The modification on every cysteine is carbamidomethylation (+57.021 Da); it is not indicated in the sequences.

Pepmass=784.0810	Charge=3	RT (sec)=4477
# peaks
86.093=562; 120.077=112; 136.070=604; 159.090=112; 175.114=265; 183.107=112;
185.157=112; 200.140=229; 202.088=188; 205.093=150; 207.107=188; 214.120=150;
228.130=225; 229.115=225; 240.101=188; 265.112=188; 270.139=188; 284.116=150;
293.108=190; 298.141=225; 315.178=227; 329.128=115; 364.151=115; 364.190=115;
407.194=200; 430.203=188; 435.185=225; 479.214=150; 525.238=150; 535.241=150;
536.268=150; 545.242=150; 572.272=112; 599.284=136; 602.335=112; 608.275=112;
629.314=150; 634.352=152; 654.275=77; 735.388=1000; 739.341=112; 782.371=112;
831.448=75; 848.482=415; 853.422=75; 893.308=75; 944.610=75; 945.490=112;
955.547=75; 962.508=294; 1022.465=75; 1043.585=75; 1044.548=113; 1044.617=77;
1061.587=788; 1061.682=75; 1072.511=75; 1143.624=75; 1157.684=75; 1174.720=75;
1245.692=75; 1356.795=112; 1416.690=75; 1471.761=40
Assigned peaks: 735.388 y6 | 1061.587 y9 | 848.482 y7 | 962.508 y8 | 175.114 y1 | 435.185 b4 | 407.194 a4 | 634.352 y5 | 479.214 internal YEVS | 364.151 internal AYE | 1044.548 y9-NH3 | 945.490 y8-NH3 | 831.448 y7-NH3 | 1043.585 y9-H2O | 1245.692 y11
Likeliest peptide: AAYEVSNLEQAIVNLTMTNIR
Assignment confidence: highly likely, 90%
PTMs: none
Chemical formula: C101H168N28O34S
Calculated monoisotopic mass: 2349.1998 Da
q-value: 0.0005
Stretches of unproven order: A1-E4, V5-Q10, A11-I12, M17-I20

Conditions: The proteins underwent trypsin digestion.